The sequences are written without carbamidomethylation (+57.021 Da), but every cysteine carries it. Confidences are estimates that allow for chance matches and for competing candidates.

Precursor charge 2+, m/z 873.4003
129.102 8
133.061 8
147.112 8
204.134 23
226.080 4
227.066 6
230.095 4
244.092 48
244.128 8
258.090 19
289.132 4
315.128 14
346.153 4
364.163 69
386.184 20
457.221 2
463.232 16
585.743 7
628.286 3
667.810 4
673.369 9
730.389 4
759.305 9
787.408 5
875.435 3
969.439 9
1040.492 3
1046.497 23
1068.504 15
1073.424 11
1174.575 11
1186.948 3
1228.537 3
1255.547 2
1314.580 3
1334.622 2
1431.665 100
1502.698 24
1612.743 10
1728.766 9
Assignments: {"y(1)-H2O": 129.102, "y(1)": 147.112, "y(2)": 204.134, "b(2)-H2O": 226.080, "b(2)-NH3": 227.066, "internal PC-CO": 230.095, "b(2)": 244.092, "internal PC": 258.090, "internal CK": 289.132, "b(3)": 315.128, "y(3)-H2O": 346.153, "y(3)": 364.163, "internal PCK": 386.184, "internal APCK": 457.221, "y(4)": 463.232, "b(12)++": 585.743, "y(13)++": 667.810, "y(6)": 673.369, "y(7)": 730.389, "y(8)": 787.408, "y(11)": 1046.497, "b(11)": 1073.424, "y(12)": 1174.575, "y(13)": 1334.622, "y(14)": 1431.665, "y(15)": 1502.698, "y(16)-H2O": 1612.743}
Top candidate: DQAPCKGDSGGPLVCGK [almost certain, 99%]
PTMs: only the fixed ones | Elemental formula: C70H116N22O26S2 | Calculated monoisotopic mass: 1744.7873 Da | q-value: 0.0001 | Protein: Granzyme M (GZMM, P51124) | Position in protein: 199-215

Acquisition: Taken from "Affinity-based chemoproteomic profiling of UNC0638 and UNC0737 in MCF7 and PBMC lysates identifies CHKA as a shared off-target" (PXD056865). The biological source of the sample is Homo sapiens. The sample: strain: peripheral blood mononuclear cells; material: whole cell lysate; extract: affinity pull-down on immobilised UNC0965 (biotinylated UNC0638). Enzyme: trypsin. For these measurements the instrument was Q Exactive. Processing: isotope clusters collapsed and converted to charge 1; other peaks left as measured.